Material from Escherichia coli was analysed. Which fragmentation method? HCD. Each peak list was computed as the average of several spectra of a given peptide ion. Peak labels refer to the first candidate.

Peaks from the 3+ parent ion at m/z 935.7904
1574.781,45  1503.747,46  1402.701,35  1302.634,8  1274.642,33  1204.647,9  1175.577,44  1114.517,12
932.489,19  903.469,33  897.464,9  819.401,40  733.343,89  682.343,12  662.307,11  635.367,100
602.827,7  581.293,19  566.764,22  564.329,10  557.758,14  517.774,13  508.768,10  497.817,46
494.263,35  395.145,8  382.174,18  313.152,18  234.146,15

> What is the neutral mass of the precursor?
Neutral mass = 3 × (m/z − 1.00728) = 2804.349 Da.

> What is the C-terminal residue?
The residue is lysine (K).

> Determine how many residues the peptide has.
A total of 27 residues.

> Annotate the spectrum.
y2 +SK 234.146, y4 +PY 494.263, y5 +S 581.293, y6 +T 682.343, y7 +H 819.401, y8 +I 932.489, y10 +NE 1175.577, y11 +V 1274.642, y13 +GA 1402.701, y14 +T 1503.747, y15 +A 1574.781, b3 +S(+79.97)RA 395.145, b6 +PVA 662.307, b7 +A 733.343, b11(2+) 566.764, b13 +VA 1302.634, b6-H3PO4 564.329, b7-H3PO4 635.367, b11-H2O 1114.517, b11-H3PO4(2+) 517.774, b11-H2O(2+) 557.758, b13-H3PO4 1204.647, b13-H3PO4(2+) 602.827, internal-PSQ 313.152

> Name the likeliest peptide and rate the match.
S(+79.97)RAPVAAPSQSVATGAVNEIHTSPYSK (confidence 0.99)

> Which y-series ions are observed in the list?
y2, y4, y5, y6, y7, y8, y10, y11, y13, y14 and y15.

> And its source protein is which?
Sulfite reductase [NADPH] flavoprotein alpha-component (cysJ, P38038), residues 207 to 233.